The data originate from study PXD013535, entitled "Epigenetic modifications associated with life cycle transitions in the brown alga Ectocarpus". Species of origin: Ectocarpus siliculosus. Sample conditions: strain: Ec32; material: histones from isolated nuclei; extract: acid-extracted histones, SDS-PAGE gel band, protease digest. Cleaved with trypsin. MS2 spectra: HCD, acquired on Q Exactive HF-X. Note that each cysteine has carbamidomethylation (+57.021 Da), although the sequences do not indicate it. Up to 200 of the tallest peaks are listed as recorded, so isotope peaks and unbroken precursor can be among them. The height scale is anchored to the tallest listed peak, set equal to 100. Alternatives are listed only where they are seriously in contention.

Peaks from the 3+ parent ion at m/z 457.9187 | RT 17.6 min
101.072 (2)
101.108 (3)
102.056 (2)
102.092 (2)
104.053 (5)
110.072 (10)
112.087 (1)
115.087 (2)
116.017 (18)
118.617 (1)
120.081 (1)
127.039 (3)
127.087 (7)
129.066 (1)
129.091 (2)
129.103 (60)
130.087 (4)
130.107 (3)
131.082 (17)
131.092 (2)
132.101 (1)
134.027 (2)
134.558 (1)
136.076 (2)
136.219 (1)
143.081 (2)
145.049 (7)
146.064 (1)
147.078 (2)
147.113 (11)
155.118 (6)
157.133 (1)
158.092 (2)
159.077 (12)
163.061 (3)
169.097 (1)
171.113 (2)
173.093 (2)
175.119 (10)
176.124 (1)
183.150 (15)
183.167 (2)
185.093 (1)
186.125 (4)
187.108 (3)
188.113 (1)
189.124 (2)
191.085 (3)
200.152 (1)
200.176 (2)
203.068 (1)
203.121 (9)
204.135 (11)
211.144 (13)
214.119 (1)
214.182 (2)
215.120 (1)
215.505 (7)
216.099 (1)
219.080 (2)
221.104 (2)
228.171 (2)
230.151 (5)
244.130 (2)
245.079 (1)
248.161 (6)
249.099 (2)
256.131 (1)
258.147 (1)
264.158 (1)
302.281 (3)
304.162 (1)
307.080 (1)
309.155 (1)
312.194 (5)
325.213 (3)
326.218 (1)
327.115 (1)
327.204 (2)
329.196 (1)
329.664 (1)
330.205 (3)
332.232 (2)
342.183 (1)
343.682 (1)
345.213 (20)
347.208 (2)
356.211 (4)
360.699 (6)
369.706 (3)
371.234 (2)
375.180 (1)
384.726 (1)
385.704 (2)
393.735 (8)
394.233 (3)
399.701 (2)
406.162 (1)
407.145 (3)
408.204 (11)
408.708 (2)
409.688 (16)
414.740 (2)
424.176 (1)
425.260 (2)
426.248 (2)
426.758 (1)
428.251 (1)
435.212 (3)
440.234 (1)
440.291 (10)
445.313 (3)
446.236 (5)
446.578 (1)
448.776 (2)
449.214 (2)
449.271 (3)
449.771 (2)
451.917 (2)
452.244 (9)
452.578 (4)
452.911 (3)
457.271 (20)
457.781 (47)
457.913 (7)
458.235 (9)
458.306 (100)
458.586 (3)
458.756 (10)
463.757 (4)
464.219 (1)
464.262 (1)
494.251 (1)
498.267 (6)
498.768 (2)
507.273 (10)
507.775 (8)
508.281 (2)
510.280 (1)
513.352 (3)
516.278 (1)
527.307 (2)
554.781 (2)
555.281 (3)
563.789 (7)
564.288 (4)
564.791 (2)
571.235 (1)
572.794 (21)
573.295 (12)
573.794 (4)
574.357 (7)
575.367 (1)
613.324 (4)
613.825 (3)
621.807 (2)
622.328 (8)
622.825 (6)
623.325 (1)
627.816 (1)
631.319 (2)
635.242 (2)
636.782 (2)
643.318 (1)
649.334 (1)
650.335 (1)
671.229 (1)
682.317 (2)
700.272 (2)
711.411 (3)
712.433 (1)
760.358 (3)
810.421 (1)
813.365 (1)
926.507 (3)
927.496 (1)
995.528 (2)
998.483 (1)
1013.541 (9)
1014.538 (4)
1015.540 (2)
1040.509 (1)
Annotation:
m/z 101.108: a1
m/z 102.056: immonium E
m/z 104.053: immonium M
m/z 110.072: immonium H
m/z 129.103: y1-H2O
m/z 130.087: y1-NH3
m/z 130.107: y1-H2O iso1
m/z 147.113: y1
m/z 186.125: y2-H2O
m/z 187.108: y2-NH3
m/z 200.176: a2
m/z 204.135: y2
m/z 211.144: b2-NH3
m/z 216.099: int GGT
m/z 228.171: b2
m/z 332.232: y3
m/z 342.183: b3-NH3
m/z 347.208: y6-H2O²⁺
m/z 356.211: y6²⁺
m/z 399.701: b8²⁺
m/z 428.251: int ELKG
m/z 445.313: y4
m/z 451.917: parent-H2O³⁺
m/z 452.244: parent-NH3³⁺
m/z 452.578: parent-NH3³⁺ iso1
m/z 452.911: parent-NH3³⁺ iso2
m/z 463.757: y9²⁺
m/z 464.219: b9²⁺
m/z 464.262: y9²⁺ iso1
m/z 498.267: y10-H2O²⁺
m/z 498.768: y10-H2O²⁺ iso1
m/z 507.273: y10²⁺
m/z 507.775: y10²⁺ iso1
m/z 508.281: y10²⁺ iso2
m/z 563.789: y11-H2O²⁺
m/z 564.288: y11-H2O²⁺ iso1
m/z 564.791: y11-H2O²⁺ iso2
m/z 572.794: y11²⁺
m/z 573.295: y11²⁺ iso1
m/z 573.794: y11²⁺ iso2
m/z 574.357: y5
m/z 613.324: b12²⁺
m/z 613.825: b12²⁺ iso1
m/z 622.328: y12²⁺
m/z 622.825: y12²⁺ iso1
m/z 623.325: y12²⁺ iso2
m/z 711.411: y6
m/z 926.507: y9
m/z 995.528: y10-H2O
m/z 1013.541: y10
m/z 1014.538: y10 iso1
m/z 1015.540: y10 iso2
First choice: KVMSGGTHELKGK
Assignment confidence: 0.99
Formula: C58H102N18O18S
Calculated mass: 1370.7340 Da
Mass error: +0.2 ppm
Intensity explained: 34%
Bonds covered: 10 of 12
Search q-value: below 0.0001
Protein match: RNA-binding protein, putative (Esi_0208_0011, D7FQT7)